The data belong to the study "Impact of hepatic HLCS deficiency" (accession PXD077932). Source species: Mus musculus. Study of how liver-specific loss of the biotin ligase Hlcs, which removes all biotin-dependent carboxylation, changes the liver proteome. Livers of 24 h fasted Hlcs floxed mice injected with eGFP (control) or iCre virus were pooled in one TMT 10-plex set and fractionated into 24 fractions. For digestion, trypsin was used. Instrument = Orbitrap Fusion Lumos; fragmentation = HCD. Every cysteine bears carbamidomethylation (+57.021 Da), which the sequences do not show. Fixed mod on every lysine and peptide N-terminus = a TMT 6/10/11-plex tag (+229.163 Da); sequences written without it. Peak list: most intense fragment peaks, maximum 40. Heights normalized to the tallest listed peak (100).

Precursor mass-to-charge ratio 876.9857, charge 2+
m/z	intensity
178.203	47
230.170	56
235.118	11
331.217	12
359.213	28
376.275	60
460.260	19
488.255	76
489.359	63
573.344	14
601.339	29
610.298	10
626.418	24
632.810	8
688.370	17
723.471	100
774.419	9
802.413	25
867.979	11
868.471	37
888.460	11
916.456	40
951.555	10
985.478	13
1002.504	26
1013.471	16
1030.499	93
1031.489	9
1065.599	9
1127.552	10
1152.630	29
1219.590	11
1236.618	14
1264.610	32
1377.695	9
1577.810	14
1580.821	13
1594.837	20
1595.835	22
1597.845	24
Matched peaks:
* 376.28 = y1 +K
* 489.36 = y2 +L
* 626.42 = y3 +H
* 723.47 = y4 +P
* 951.56 = y6 +NN
* 1065.60 = y7 +N
* 1152.63 = y8 +S
* 359.21 = b1 +E
* 488.26 = b2 +E
* 601.34 = b3 +I
* 688.37 = b4 +S
* 802.41 = b5 +N
* 916.46 = b6 +N
* 1030.50 = b7 +N
* 1127.55 = b8 +P
* 1264.61 = b9 +H
* 632.81 = b9++
* 1377.70 = b10 +L
* 1013.47 = b7-NH3
* 331.22 = a1
* 460.26 = a2
* 573.34 = a3
* 774.42 = a5
* 888.46 = a6
* 1002.50 = a7
* 1236.62 = a9
* 867.98 = parent-H2O++
* 868.47 = parent-NH3++
* 235.12 = internal PH
* 230.17 = cleaved tag
Ranked matches: {"EEISNNNPHLK": 0.99}
Elemental formula: C70[13C]8H127N19[15N]2O24; Theoretical neutral mass: 1751.9572 Da; Precursor mass error: -0.2 ppm; Intensity explained: 83%; Backbone bonds with an ion: 10 of 10; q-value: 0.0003; Organism: Mus musculus; Measured neutral mass: 1751.957 Da; Residues whose order the peaks leave open: none